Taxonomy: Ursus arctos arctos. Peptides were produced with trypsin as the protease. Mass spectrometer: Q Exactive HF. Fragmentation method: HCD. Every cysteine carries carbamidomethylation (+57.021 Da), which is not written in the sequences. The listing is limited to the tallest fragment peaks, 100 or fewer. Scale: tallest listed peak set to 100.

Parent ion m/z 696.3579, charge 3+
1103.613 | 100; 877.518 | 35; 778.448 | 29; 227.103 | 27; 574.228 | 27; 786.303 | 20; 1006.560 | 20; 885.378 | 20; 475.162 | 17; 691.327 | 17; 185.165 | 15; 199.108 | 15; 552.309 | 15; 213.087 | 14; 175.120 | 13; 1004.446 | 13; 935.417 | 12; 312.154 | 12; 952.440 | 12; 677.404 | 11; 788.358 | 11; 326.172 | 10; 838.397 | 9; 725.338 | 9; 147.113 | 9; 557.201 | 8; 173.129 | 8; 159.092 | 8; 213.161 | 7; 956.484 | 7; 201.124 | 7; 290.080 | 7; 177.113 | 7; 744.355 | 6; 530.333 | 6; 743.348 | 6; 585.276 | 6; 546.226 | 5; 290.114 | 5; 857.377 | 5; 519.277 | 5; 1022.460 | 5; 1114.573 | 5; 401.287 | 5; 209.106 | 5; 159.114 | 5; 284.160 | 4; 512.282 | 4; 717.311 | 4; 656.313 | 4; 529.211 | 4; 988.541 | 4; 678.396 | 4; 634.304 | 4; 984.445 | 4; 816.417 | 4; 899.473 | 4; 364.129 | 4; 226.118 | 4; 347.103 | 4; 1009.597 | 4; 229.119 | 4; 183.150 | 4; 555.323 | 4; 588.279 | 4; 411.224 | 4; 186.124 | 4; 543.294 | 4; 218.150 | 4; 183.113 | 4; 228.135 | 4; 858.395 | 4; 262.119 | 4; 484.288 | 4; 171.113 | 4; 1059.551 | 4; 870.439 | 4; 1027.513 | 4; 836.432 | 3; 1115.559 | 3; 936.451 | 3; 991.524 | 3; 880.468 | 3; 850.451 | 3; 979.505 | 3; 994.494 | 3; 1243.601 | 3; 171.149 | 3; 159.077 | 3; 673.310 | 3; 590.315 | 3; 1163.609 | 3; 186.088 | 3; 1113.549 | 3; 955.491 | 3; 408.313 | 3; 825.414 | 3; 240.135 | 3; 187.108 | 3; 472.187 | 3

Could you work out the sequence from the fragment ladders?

The neutral mass is 2086.052 Da for the 3+ precursor at m/z 696.3579.

y-ion ladder, read starting at the C-terminus, from H2O plus a proton (19.018):
y1 175.120: +156.102 = R
y3 401.287: +226.167 = a mass that would fit L/I + L/I
y4 530.333: +129.046 = E
y5 677.404: +147.071 = F
y6 778.448: +101.044 = T
y7 877.518: +99.070 = V
y8 1006.560: +129.042 = E
y9 1103.613: +97.053 = P
MH+ - last y ion: 983.45 = residues not identified by this step

The b series is read from the N-terminus and starts from a proton (1.007):
b2 290.080: +289.073 = maybe C(+57.02) + E; order not shown
b3 347.103: +57.023 = G
b4 475.162: +128.059 = Q
b5 574.228: +99.066 = V
b7 786.303: +212.075 = maybe D + P; order not shown
b8 885.378: +99.075 = V
b9 984.445: +99.067 = V

What the steps support is [289.073 Da]GQV[212.075 Da]VVPEVTFE[226.167 Da]R; they leave the rest open.

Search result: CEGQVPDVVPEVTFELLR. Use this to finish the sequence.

Gap 289.073 -> C[+57.0215]E (289.073)
Gap 212.075 -> PD (212.080)
Gap 226.167 -> LL (226.168)
Calculated mass 2086.040 Da; observed 2086.052 Da.

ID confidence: high
Fragment assignments:
173.129,int. VT-CO
175.120,y1+
183.113,int. VT-H2O
186.088,int. GQ
199.108,int. PE-CO
201.124,int. VT
213.087,int. PD
227.103,int. PE
228.135,int. QV
229.119,int. EV
290.080,b2+
312.154,int. VPD
326.172,int. VPE
347.103,b3+
401.287,y3+
411.224,int. VPDV
475.162,b4+
530.333,y4+
552.309,y9++
557.201,b5-NH3+
574.228,b5+
677.404,y5+
778.448,y6+
786.303,b7+
877.518,y7+
885.378,b8+
955.491,y17-NH3++
984.445,b9+
988.541,y8-H2O+
1006.560,y8+
1103.613,y9+
Likely also present: HAFTGAASVESASGEAVHVEK (3+, m/z 695.34): y1+ 147.113, b2+ 209.106, y4+ 512.282, b6+ 585.276, b7+ 656.313, b8+ 743.348, y11+ 1113.549